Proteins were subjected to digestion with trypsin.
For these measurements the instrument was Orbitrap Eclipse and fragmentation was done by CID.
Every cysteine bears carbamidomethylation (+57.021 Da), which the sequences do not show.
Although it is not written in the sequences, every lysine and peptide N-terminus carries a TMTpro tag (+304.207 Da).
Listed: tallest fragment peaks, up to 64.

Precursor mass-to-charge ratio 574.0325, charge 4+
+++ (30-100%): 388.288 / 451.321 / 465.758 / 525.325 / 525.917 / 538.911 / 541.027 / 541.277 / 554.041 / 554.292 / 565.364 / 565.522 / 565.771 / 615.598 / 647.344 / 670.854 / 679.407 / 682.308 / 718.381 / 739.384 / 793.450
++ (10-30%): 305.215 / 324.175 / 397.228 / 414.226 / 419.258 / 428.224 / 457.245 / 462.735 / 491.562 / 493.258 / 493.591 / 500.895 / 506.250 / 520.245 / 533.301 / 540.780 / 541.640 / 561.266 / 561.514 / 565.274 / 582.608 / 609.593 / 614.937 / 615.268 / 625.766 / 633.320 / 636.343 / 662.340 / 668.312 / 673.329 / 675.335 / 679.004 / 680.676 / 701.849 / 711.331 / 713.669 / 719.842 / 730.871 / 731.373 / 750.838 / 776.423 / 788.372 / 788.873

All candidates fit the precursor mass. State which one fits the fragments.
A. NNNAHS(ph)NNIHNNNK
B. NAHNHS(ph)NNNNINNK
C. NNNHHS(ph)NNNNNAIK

The answer is A.

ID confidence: 99%
Matched peaks:
m/z 451.321: y(1) +K
m/z 565.364: y(2) +N
m/z 679.407: y(3) +N
m/z 793.450: y(4) +N
m/z 397.228: y(4)++
m/z 465.758: y(5)++ +H
m/z 636.343: y(8)++ +NNI
m/z 719.842: y(9)++ +S(ph)
m/z 788.372: y(10)++ +H
m/z 525.917: y(10)+++
m/z 419.258: b(1) +N
m/z 533.301: b(2) +N
m/z 647.344: b(3) +N
m/z 718.381: b(4) +A
m/z 428.224: b(5)++ +H
m/z 625.766: b(8)++ +S(ph)NN
m/z 682.308: b(9)++ +I
m/z 750.838: b(10)++ +H
m/z 500.895: b(10)+++
m/z 538.911: b(11)+++ +N
m/z 614.937: b(13)+++ +NN
m/z 776.423: y(4)-NH3
m/z 457.245: y(5)-NH3++
m/z 670.854: y(9)-H3PO4++
m/z 711.331: y(9)-NH3++
m/z 739.384: y(10)-H3PO4++
m/z 462.735: b(6)-H3PO4++
m/z 633.320: b(9)-H3PO4++
m/z 701.849: b(10)-H3PO4++
m/z 305.215: tag ion
m/z 615.268: b(13)+++ isotope
m/z 615.598: b(13)+++ 2nd isotope
m/z 788.873: y(10)++ isotope